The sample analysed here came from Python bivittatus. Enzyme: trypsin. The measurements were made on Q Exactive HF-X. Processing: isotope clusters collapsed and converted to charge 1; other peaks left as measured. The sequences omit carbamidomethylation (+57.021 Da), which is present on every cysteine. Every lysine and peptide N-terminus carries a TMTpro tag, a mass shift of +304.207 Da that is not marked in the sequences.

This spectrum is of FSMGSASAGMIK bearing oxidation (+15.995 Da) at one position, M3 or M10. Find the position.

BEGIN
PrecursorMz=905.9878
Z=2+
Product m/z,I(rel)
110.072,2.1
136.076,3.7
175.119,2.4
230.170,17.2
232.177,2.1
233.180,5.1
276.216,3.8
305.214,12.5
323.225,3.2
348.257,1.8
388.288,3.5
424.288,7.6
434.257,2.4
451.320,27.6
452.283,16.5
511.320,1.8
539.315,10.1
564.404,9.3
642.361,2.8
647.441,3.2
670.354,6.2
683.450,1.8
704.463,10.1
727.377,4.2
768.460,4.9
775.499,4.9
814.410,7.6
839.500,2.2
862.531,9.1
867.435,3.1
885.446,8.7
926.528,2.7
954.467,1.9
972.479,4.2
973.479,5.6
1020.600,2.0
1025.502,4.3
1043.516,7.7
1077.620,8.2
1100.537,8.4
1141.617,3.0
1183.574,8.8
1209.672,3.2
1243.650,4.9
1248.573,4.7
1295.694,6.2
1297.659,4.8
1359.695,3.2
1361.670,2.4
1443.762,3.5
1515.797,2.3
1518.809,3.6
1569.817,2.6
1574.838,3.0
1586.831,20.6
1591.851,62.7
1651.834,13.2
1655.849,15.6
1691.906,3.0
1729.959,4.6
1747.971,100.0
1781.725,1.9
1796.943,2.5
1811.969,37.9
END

So it is M10: FSMGSASAGM[Oxidation]IK. Checked against b_6 at 885.446, b_8 at 1043.516 and b_9 at 1100.537: M10 fits, no fit for M3.

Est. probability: 99%
Matched peaks: whole tag 305.214, a_1 424.288, y_1 451.320, b_1 452.283, a_2 511.320, b_2 539.315, y_2 564.404, a_3 642.361, y_3-CH4SO 647.441, b_3 670.354, y_4-CH4SO 704.463, b_4 727.377, y_4 768.460, y_5-CH4SO 775.499, b_5 814.410, y_5 839.500, y_6-CH4SO 862.531, b_6-H2O 867.435, b_6 885.446, y_6 926.528, b_7-H2O 954.467, b_7 972.479, y_8-CH4SO 1020.600, b_8-H2O 1025.502, b_8 1043.516, y_9-CH4SO 1077.620, b_9 1100.537, y_9 1141.617, b_10-CH4SO 1183.574, y_11-CH4SO 1295.694, y_11 1359.695